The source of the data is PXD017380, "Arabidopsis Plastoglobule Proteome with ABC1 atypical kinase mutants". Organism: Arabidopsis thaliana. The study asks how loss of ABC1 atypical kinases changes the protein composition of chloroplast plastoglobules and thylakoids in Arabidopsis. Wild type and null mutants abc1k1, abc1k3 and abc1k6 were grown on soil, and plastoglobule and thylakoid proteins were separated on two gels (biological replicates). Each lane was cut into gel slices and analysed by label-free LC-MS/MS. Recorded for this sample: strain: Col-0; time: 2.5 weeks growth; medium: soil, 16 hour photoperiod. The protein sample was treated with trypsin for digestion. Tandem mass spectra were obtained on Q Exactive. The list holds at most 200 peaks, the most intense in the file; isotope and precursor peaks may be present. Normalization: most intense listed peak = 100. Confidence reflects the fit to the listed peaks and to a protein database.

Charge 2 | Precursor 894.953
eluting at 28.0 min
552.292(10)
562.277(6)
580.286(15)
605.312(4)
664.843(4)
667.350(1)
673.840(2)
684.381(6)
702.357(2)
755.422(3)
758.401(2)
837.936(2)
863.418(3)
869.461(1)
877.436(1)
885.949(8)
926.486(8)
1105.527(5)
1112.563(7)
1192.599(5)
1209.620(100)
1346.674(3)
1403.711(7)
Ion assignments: y4 (580.286), y6 (863.418), b7 (667.350), b10 (926.486), b11 (1112.563), b12 (1209.620), b12^2 (605.312), y4-18 (562.277), y9-17 (1105.527), b12-17 (1192.599), precursor-18^2 (885.949)
Proposed peptides:
#1 TPPRGTGASTWPYQNR | 0.85
Formula: C78H117N25O24 | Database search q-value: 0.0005 | Source protein: (thale cress) hypothetical protein (AT9943_LOCUS10917, A0A7G2EPU8) | Taxon: Arabidopsis thaliana